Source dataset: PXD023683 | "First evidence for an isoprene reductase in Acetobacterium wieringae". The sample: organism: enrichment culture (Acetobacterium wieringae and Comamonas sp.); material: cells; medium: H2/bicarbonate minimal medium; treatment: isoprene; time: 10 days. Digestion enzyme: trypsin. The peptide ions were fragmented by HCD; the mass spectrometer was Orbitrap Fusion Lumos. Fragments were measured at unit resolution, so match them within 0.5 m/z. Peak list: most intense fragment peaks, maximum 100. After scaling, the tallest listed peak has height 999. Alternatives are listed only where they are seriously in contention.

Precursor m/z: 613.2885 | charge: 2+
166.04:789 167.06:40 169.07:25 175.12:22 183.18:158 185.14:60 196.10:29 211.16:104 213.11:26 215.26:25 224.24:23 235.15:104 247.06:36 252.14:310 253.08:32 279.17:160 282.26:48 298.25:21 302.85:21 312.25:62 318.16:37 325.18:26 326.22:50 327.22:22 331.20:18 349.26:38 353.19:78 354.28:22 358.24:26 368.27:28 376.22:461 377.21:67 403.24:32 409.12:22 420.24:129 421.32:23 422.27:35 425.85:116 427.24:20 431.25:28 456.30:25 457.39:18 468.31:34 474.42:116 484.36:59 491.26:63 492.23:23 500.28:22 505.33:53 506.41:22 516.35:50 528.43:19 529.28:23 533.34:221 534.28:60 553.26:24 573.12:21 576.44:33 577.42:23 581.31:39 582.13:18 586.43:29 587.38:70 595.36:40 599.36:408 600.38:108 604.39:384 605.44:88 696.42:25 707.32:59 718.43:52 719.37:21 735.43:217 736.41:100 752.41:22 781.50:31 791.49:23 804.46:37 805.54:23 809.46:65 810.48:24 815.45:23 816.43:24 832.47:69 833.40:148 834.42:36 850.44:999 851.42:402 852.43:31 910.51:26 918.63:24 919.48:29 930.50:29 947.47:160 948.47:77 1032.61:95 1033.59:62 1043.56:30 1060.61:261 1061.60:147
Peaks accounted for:
166.04 y(1)
279.17 y(2)
376.22 y(3)
491.26 y(4)
252.14 b(2)
349.26 b(3)
420.24 b(4)
533.34 b(5)
735.43 b(7)
850.44 b(8)
425.85 b(8)^2+
947.47 b(9)
474.42 b(9)^2+
1060.61 b(10)
358.24 y(3)-H2O
235.15 b(2)-NH3
331.20 b(3)-H2O
403.24 b(4)-NH3
516.35 b(5)-NH3
586.43 b(6)-H2O
587.38 b(6)-NH3
718.43 b(7)-NH3
832.47 b(8)-H2O
833.40 b(8)-NH3
930.50 b(9)-NH3
1043.56 b(10)-NH3
224.24 a(2)
505.33 a(5)
919.48 a(9)
1032.61 a(10)
377.21 y(3) isotope
421.32 b(4) isotope
492.23 y(4) isotope
534.28 b(5) isotope
719.37 b(7)-NH3 isotope
736.41 b(7) isotope
834.42 b(8)-NH3 isotope
851.42 b(8) isotope
948.47 b(9) isotope
1061.60 b(10) isotope
Suggested sequence: NHPALAMDPIM(ox), 99%
Molecular formula: C52H84N14O16S2
Theoretical neutral mass: 1224.5631 Da
Error: -0.5 ppm
Bond coverage: 8 of 10
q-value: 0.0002